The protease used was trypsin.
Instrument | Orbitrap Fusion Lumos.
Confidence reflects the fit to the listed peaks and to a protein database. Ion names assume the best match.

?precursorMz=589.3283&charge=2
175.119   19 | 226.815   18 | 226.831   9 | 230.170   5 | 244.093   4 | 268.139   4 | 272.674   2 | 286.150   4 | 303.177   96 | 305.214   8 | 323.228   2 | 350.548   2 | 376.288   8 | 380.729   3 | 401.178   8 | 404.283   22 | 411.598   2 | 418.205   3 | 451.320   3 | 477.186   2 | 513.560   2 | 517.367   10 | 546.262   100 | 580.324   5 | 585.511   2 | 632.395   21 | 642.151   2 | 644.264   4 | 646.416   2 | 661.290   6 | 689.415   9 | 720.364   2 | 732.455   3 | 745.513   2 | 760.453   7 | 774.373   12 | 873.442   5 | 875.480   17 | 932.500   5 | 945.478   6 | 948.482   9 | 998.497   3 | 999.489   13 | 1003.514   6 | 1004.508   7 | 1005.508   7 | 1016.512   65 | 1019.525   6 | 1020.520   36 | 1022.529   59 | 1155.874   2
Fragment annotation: y1 +R 175.119, y3 +GA 303.177, y4 +D 418.205, y6 +GA 546.262, y7 +D 661.290, y8 +I 774.373, b1 +[TMTpro]-V 404.283, b2 +I 517.367, b3 +D 632.395, b4 +G 689.415, b5 +A 760.453, b6 +D 875.480, b7 +G 932.500, y3-NH3 286.150, y4-NH3 401.178, y7-NH3 644.264, a1 376.288, a5 732.455, prec-H2O^2 580.324, int DGA 244.093, intact tag 305.214
Proposed peptide: [TMTpro]-VIDGADGAR
Confidence: 99%
Lower-ranked matches: n/a
Modifications: a TMTpro tag on the N-terminus
Explained intensity: 56%
Bonds covered: 8 of 8